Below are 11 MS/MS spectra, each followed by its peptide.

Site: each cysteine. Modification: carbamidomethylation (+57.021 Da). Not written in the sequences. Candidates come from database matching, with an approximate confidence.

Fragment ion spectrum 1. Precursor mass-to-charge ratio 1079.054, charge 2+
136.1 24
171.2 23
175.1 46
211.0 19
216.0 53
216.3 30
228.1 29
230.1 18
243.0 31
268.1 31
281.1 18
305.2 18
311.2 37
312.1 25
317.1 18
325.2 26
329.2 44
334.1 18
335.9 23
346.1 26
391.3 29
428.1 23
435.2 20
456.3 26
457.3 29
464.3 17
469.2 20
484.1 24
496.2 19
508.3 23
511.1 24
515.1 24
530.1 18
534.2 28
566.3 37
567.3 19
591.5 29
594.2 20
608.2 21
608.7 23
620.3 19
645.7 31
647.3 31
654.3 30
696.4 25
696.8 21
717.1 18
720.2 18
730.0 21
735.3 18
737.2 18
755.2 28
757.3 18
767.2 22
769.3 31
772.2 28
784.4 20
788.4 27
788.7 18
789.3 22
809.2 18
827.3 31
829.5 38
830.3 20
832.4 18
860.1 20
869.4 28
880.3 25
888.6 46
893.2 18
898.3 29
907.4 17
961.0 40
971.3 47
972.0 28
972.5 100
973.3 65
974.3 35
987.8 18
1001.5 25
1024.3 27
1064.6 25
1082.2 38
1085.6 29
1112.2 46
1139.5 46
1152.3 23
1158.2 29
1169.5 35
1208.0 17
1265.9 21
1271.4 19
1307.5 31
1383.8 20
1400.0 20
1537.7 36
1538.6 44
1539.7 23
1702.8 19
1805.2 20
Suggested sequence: TNLQYPGLANIPSHLEFDK [99%]
Molecular formula: C98H149N25O30 | Theoretical neutral mass: 2156.0902 Da | Bond coverage: 9 of 18 | Species: Trichodesmium erythraeum | Residues whose order the peaks leave open: T1-N2, L8-N10, P12-S13, H14-K19
Fragment assignments: 136.1 immonium Y, 216.0 b(2), 311.2 b(3)-H2O, 329.2 b(3), 457.3 b(4), 620.3 b(5), 717.1 b(6), 757.3 b(7)-NH3, 769.3 y(14)(2+), 788.4 y(6), 869.4 b(8)-H2O, 971.3 y(17)(2+), 972.5 y(8), 973.3 y(8) 13C, 1085.6 y(9), 1383.8 y(12), 1537.7 y(14)

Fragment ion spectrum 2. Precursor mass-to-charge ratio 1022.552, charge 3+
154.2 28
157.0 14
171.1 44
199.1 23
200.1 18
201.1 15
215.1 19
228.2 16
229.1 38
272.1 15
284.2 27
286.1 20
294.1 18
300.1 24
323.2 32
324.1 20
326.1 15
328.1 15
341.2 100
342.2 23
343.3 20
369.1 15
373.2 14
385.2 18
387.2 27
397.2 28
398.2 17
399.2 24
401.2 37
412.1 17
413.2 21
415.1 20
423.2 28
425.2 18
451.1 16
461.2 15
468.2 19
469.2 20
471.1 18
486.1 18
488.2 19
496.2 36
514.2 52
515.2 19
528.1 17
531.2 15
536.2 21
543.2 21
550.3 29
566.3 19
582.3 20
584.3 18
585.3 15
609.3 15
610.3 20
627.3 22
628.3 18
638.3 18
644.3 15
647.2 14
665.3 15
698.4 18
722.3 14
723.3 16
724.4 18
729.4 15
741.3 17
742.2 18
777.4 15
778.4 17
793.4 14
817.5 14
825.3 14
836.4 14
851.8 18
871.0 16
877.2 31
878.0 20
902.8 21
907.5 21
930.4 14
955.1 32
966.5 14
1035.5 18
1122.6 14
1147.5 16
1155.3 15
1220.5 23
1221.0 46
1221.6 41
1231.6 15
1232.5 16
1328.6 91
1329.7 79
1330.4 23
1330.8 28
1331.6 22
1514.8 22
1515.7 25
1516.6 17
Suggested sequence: IDVGELPTLSDLNLEKPPLNSQGVLEFK [99%]
Molecular formula: C138H225N33O45 | Theoretical neutral mass: 3064.6332 Da | Bond coverage: 15 of 27 | Species: Trichodesmium erythraeum | Residues whose order the peaks leave open: I1-D2, L9-L14, E15-K16, L19-N20, S21-V24, F27-K28
Fragment assignments: 229.1 b(2), 294.1 y(2), 300.1 a(3), 328.1 b(3), 385.2 b(4), 423.2 y(3), 496.2 b(5)-H2O, 514.2 b(5), 515.2 b(5) 13C, 536.2 y(4), 609.3 b(6)-H2O, 627.3 b(6), 724.4 b(7), 793.4 y(14)(2+), 825.3 b(8), 907.5 y(8), 966.5 b(18)(2+), 1122.6 b(11)-H2O, 1220.5 y(22)(2+), 1231.6 y(11), 1328.6 y(12), 1329.7 y(12) 13C

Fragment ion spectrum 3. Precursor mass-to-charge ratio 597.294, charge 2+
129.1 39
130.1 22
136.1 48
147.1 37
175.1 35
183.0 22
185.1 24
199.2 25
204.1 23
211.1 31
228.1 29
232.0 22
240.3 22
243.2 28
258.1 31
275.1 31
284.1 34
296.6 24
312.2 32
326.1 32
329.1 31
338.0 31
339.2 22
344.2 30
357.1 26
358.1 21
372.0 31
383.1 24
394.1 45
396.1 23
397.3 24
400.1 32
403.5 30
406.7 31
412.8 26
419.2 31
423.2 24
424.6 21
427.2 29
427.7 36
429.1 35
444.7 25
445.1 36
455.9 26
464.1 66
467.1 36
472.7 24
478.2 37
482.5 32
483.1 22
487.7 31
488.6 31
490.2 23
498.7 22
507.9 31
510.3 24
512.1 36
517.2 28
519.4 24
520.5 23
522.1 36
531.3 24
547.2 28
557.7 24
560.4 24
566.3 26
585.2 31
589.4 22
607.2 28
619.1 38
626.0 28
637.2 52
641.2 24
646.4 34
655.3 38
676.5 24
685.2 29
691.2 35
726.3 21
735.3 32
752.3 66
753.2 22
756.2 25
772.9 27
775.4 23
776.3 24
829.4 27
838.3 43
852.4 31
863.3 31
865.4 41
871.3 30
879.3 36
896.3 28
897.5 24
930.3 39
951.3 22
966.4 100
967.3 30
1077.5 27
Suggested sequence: VQTLDEFADR [99%]
Molecular formula: C51H80N14O19 | Theoretical neutral mass: 1192.5724 Da | Bond coverage: 5 of 9 | Species: Trichodesmium erythraeum | Residues whose order the peaks leave open: V1-Q2, E6-D9
Fragment assignments: 175.1 y(1), 211.1 b(2)-NH3, 228.1 b(2), 329.1 b(3), 490.2 y(4)-H2O, 637.2 y(5), 752.3 y(6), 753.2 y(6) 13C, 865.4 y(7), 966.4 y(8), 967.3 y(8) 13C

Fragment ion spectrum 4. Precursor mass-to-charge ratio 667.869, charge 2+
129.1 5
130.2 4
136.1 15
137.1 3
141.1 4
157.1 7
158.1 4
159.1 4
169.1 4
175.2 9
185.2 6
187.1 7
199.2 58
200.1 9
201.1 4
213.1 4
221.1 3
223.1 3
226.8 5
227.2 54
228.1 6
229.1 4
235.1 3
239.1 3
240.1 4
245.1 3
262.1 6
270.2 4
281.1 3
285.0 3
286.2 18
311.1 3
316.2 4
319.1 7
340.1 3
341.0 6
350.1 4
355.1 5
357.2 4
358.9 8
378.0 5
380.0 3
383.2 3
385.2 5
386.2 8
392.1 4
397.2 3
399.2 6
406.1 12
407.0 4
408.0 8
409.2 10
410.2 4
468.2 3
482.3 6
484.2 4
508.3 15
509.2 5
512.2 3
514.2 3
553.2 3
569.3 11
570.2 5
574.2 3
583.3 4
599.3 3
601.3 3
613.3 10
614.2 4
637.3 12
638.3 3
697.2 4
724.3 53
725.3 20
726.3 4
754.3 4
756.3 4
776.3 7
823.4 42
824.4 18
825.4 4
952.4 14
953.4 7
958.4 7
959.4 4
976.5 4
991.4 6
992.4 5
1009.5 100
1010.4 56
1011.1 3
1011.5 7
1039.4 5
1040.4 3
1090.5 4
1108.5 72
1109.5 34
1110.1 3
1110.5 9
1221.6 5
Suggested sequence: LLVGEVSEVFSR [99%]
Molecular formula: C60H99N15O19 | Theoretical neutral mass: 1333.7242 Da | Bond coverage: 11 of 11 | Species: Trichodesmium erythraeum | Residues whose order the peaks leave open: none
Fragment assignments: 157.1 y(1)-H2O, 175.2 y(1), 199.2 a(2), 227.2 b(2), 245.1 y(2)-NH3, 262.1 y(2), 383.2 b(4), 392.1 y(3)-NH3, 409.2 y(3), 410.2 y(3) 13C, 484.2 a(5), 508.3 y(4), 509.2 y(4) 13C, 512.2 b(5), 637.3 y(5), 638.3 y(5) 13C, 724.3 y(6), 725.3 y(6) 13C, 823.4 y(7), 824.4 y(7) 13C, 952.4 y(8), 953.4 y(8) 13C, 991.4 y(9)-H2O, 1009.5 y(9), 1010.4 y(9) 13C, 1090.5 y(10)-H2O, 1108.5 y(10), 1109.5 y(10) 13C, 1221.6 y(11)

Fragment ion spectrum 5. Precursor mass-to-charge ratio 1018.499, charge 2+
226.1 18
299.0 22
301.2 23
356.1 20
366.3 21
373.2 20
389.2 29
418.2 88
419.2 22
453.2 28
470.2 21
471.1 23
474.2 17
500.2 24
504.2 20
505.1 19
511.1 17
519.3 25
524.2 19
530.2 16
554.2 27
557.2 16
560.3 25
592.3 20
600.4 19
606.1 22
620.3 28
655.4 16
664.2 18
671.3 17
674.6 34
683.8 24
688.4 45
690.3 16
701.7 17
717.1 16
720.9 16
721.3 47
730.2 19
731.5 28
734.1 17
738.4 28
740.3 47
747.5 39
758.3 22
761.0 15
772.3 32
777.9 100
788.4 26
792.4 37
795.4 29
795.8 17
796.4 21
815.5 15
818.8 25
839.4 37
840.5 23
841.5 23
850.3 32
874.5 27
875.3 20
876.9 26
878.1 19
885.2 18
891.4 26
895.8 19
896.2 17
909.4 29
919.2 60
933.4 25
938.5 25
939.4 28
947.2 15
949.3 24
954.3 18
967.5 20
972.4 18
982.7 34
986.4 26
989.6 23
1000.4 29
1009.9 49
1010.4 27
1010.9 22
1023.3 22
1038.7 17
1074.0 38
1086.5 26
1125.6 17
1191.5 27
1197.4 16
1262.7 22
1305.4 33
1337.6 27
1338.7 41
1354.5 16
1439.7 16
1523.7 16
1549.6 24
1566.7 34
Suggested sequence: KPEDQTGENVVTAYDLTR [99%]
Molecular formula: C86H138N24O33 | Theoretical neutral mass: 2034.9858 Da | Bond coverage: 10 of 17 | Species: Trichodesmium erythraeum | Residues whose order the peaks leave open: K1-P2, Q5-T6, G7-E8, T12-Y14, L16-R18
Fragment assignments: 226.1 b(2), 389.2 y(3), 453.2 b(4)-NH3, 470.2 b(4), 504.2 y(4), 519.3 y(9)(2+), 671.3 a(6), 738.4 y(6) or b(7)-H2O, 839.4 y(7), 840.5 y(7) 13C, 841.5 y(15)(2+), 885.2 b(8), 938.5 y(8), 1009.9 parent-H2O(2+), 1197.4 b(11), 1262.7 y(11)-H2O, 1337.6 y(12), 1566.7 y(14)

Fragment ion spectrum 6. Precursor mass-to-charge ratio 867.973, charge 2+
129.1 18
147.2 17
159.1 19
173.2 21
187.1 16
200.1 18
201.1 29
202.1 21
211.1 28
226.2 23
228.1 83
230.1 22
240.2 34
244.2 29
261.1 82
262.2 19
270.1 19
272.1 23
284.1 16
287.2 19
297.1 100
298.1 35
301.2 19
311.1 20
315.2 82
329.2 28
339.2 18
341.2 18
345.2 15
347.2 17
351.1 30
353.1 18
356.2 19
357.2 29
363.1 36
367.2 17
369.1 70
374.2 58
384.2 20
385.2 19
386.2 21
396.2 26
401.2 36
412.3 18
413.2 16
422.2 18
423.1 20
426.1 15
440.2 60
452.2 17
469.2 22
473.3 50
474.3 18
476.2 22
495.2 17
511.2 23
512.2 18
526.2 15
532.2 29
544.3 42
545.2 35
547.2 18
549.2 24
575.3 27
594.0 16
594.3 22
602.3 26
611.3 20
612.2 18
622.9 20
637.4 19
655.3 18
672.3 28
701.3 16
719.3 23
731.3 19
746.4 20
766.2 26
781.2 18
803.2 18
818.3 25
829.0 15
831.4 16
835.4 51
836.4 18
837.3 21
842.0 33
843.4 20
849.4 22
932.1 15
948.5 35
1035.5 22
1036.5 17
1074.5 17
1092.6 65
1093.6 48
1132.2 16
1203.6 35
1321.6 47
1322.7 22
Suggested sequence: LNSVTQGSIYQAVINK [99%]
Molecular formula: C76H127N21O25 | Theoretical neutral mass: 1733.9312 Da | Bond coverage: 12 of 15 | Species: Trichodesmium erythraeum | Residues whose order the peaks leave open: L1-N2, T5-Q6, Y10-Q11
Fragment assignments: 129.1 y(1)-H2O, 147.2 y(1), 200.1 a(2), 211.1 b(2)-NH3, 228.1 b(2), 261.1 y(2), 287.2 a(3), 297.1 b(3)-H2O, 315.2 b(3), 356.2 y(3)-H2O, 357.2 y(3)-NH3, 374.2 y(3), 386.2 a(4), 396.2 b(4)-H2O, 473.3 y(4), 474.3 y(4) 13C, 544.3 y(5), 655.3 y(6)-NH3, 672.3 y(6) or a(7), 835.4 y(7), 836.4 y(7) 13C, 948.5 y(8), 1035.5 y(9), 1036.5 y(9) 13C, 1074.5 y(10)-H2O, 1092.6 y(10), 1093.6 y(10) 13C, 1321.6 y(12), 1322.7 y(12) 13C

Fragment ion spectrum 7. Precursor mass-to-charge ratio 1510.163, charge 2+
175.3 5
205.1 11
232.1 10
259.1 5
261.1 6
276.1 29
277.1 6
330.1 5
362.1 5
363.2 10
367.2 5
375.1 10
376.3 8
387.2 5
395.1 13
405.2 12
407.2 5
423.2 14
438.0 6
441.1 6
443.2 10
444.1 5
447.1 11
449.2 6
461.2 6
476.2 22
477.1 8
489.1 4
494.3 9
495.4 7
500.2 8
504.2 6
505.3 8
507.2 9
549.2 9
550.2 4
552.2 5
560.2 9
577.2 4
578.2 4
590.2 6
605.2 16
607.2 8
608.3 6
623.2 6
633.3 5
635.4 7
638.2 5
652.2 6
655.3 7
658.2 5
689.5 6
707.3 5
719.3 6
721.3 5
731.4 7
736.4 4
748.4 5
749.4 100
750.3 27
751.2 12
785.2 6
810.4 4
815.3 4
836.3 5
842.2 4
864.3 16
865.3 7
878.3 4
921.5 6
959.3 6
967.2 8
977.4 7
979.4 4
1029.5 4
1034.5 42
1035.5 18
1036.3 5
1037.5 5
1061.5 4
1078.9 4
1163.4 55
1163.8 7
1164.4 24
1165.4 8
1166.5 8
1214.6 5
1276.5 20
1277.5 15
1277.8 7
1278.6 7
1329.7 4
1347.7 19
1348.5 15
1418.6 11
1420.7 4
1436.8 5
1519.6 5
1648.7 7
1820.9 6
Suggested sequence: GFAFVEMESEDEETAAIEGLDGSELMGR [99%]
Molecular formula: C127H195N31O50S2 | Theoretical neutral mass: 3018.3110 Da | Bond coverage: 16 of 27 | Species: Trichodesmium erythraeum | Residues whose order the peaks leave open: G1-F2, V5-E12, E13-T14, G22-S23, G27-R28
Fragment assignments: 205.1 b(2), 232.1 y(2), 259.1 b(3)-NH3, 276.1 b(3), 363.2 y(3), 395.1 a(4), 405.2 b(4)-H2O, 423.2 b(4), 476.2 y(4), 477.1 y(4) 13C, 494.3 a(5), 504.2 b(5)-H2O, 605.2 y(5), 623.2 a(6), 633.3 b(6)-H2O, 749.4 y(7), 750.3 y(7) 13C, 864.3 y(8), 865.3 y(8) 13C, 977.4 y(9), 1034.5 y(10), 1035.5 y(10) 13C, 1163.4 y(11), 1276.5 y(12), 1277.5 y(12) 13C, 1329.7 y(13)-H2O, 1347.7 y(13), 1418.6 y(14), 1648.7 y(16)

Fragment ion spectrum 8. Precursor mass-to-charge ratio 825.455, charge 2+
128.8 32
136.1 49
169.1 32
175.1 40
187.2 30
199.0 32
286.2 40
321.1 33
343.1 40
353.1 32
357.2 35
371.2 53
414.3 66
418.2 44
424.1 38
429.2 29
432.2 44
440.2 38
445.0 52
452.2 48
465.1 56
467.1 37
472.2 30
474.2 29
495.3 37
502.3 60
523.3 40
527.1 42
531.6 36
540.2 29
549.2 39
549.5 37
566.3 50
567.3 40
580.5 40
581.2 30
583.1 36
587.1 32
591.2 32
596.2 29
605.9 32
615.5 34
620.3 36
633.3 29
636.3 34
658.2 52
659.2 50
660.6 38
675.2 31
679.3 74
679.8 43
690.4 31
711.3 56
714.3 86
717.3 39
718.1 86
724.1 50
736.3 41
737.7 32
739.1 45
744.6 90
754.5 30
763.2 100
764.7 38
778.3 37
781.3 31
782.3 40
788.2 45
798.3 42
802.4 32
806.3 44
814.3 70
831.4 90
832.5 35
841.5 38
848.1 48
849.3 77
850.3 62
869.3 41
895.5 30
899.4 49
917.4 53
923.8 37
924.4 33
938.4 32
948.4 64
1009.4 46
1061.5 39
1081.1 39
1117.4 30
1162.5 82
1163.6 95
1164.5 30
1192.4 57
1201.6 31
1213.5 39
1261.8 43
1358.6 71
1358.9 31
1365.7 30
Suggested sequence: KYPVTLVNSVNPYR [99%]
Molecular formula: C76H120N20O21 | Theoretical neutral mass: 1648.8937 Da | Bond coverage: 8 of 13 | Species: Trichodesmium erythraeum | Residues whose order the peaks leave open: K1-Y2, N8-V10, N11-Y13
Fragment assignments: 136.1 immonium Y, 175.1 y(1), 549.2 y(4), 679.8 y(12)(2+), 849.3 y(7), 948.4 y(8), 1061.5 y(9), 1162.5 y(10), 1261.8 y(11), 1358.6 y(12)

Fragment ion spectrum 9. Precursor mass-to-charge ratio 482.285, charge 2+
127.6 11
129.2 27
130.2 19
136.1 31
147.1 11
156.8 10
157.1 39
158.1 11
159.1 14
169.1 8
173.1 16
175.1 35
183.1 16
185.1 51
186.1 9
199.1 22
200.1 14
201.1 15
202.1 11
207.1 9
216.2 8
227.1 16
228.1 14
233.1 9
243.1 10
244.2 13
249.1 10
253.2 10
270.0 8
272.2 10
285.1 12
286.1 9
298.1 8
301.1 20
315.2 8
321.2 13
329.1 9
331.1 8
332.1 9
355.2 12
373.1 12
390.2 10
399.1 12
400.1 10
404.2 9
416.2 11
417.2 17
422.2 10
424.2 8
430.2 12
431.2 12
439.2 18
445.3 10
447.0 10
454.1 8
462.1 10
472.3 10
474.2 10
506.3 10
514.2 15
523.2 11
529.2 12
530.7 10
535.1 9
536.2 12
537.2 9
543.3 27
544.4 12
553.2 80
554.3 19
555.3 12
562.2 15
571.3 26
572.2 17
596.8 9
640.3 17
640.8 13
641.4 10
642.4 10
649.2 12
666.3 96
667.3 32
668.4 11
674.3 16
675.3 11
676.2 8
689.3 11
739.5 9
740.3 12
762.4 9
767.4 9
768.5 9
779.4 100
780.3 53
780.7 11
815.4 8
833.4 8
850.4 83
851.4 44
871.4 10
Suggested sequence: IAILNTYR [99%]
Molecular formula: C44H74N12O12 | Theoretical neutral mass: 962.5549 Da | Bond coverage: 6 of 7 | Species: Trichodesmium erythraeum | Residues whose order the peaks leave open: T6-Y7
Fragment assignments: 136.1 immonium Y, 157.1 a(2), 175.1 y(1), 185.1 b(2), 298.1 b(3), 321.2 y(2)-NH3, 422.2 y(3)-NH3, 439.2 y(3), 536.2 y(4)-NH3, 553.2 y(4), 554.3 y(4) 13C, 666.3 y(5), 667.3 y(5) 13C, 762.4 y(6)-NH3, 779.4 y(6), 780.3 y(6) 13C, 833.4 y(7)-NH3, 850.4 y(7), 851.4 y(7) 13C

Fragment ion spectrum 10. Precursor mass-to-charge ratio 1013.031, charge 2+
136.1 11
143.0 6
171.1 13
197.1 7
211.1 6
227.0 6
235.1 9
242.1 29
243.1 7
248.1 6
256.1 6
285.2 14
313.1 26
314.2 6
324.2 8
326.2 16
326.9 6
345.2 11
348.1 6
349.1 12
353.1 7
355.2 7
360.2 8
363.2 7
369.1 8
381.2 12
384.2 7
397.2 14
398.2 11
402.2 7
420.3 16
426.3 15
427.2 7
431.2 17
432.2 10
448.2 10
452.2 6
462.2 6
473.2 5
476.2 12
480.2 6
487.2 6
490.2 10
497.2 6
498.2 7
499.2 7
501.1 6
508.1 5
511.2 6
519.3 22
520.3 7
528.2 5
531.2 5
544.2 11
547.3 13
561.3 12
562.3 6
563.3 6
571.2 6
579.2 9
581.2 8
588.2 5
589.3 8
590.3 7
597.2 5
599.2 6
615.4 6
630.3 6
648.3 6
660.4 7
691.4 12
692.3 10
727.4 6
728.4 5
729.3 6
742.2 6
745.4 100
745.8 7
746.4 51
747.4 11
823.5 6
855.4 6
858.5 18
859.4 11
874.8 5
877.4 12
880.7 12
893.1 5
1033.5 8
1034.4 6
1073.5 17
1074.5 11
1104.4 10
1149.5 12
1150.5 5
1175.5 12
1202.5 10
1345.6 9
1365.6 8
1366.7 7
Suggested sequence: GLAALYAYESQIPEVATTK [99%]
Molecular formula: C92H145N21O30 | Theoretical neutral mass: 2024.0466 Da | Bond coverage: 15 of 18 | Species: Trichodesmium erythraeum | Residues whose order the peaks leave open: G1-L2, S10-Q11, T18-K19
Fragment assignments: 136.1 immonium Y, 143.0 a(2), 171.1 b(2), 242.1 b(3), 248.1 y(2), 285.2 a(4), 313.1 b(4), 349.1 y(3), 402.2 y(4)-H2O, 420.3 y(4), 426.3 b(5), 519.3 y(5), 520.3 y(5) 13C, 561.3 a(6), 571.2 b(6)-H2O, 589.3 b(6), 630.3 y(6)-H2O, 648.3 y(6), 660.4 b(7), 727.4 y(7)-H2O, 745.4 y(7), 823.5 b(8), 858.5 y(8), 859.4 y(8) 13C, 1073.5 y(10), 1074.5 y(10) 13C, 1149.5 b(11)-H2O, 1202.5 y(11), 1365.6 y(12), 1366.7 y(12) 13C

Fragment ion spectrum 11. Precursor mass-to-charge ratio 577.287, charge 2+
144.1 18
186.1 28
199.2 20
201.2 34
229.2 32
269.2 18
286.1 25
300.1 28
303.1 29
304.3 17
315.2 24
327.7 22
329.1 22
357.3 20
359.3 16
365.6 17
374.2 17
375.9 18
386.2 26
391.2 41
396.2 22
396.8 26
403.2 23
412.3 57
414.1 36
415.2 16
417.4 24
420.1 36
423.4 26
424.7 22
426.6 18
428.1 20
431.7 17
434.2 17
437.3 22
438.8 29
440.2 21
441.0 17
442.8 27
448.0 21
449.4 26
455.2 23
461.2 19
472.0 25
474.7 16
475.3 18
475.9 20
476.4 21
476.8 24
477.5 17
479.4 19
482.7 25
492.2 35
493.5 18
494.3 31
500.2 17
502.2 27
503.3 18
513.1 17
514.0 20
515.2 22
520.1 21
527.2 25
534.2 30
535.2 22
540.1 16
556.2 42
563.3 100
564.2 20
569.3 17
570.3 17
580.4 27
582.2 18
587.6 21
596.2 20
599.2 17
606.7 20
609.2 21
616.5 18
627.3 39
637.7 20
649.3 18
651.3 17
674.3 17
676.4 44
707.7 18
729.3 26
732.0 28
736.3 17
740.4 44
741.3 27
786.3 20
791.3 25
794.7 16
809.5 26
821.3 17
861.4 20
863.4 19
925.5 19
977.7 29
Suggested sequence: LDGQIAYM(+15.99)AR [90%]
Molecular formula: C49H80N14O16S | Theoretical neutral mass: 1152.5597 Da | Bond coverage: 5 of 9 | Species: Trichodesmium erythraeum | Residues whose order the peaks leave open: L1-D2, Y7-R10
Fragment assignments: 201.2 a(2), 229.2 b(2), 286.1 b(3), 396.2 b(4)-H2O, 414.1 b(4), 527.2 b(5), 556.2 y(4), 627.3 y(5), 740.4 y(6), 741.3 y(6) 13C, 925.5 y(8)

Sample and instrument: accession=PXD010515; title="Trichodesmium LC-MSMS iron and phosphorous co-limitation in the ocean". The biological source of the sample is Trichodesmium erythraeum IMS101. Sample details: strain: IMS101. The protease used was trypsin. The instrument in this experiment was Orbitrap Fusion. Fragments were measured at unit resolution, so match them within 0.5 m/z.